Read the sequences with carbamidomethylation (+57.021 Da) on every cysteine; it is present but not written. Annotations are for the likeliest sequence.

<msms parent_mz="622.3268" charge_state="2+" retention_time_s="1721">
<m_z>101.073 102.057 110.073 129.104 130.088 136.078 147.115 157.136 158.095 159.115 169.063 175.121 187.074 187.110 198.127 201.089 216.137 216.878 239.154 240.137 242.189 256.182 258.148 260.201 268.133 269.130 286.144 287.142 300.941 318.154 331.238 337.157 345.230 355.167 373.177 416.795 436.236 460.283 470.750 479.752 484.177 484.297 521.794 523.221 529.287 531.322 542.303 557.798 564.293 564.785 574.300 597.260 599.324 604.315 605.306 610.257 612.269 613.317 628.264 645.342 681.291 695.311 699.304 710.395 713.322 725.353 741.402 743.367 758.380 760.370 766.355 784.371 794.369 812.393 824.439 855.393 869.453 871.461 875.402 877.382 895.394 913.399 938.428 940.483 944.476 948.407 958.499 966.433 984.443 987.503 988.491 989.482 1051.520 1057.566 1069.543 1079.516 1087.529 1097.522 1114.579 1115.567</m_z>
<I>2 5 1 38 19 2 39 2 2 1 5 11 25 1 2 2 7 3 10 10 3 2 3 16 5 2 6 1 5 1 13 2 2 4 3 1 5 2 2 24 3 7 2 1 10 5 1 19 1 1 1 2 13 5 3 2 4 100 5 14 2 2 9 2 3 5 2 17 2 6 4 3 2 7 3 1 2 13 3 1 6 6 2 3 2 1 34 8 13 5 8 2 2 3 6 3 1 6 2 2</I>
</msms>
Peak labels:
175.12 y_1
574.30 y_5
645.34 y_6
760.37 y_7
875.40 y_8
988.49 y_9
256.18 b_2
484.30 b_4
599.32 b_5
741.40 b_7
869.45 b_8
940.48 b_9
470.75 b_9 2+
1069.54 b_10
158.10 y_1-NH3
287.14 y_2-NH3
564.29 y_10-NH3 2+
239.15 b_2-NH3
1051.52 b_10-H2O
613.32 parent-H2O 2+
101.07 immonium Q
102.06 immonium E
Possible identities:
1. VRIDDAAQAER, probability 0.90
Elemental formula: C50H86N18O19 | Explained intensity: 29% | Bonds covered: 9 of 10 | Residues whose order the peaks leave open: V1-R2

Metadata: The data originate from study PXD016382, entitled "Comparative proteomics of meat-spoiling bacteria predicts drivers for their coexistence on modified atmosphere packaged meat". Conditions of this sample: material: bacterial cells; medium: meat simulation medium; time: exponential growth phase. Proteolysis was carried out with trypsin. Note that the data were acquired on Q Exactive HF-X with HCD fragmentation.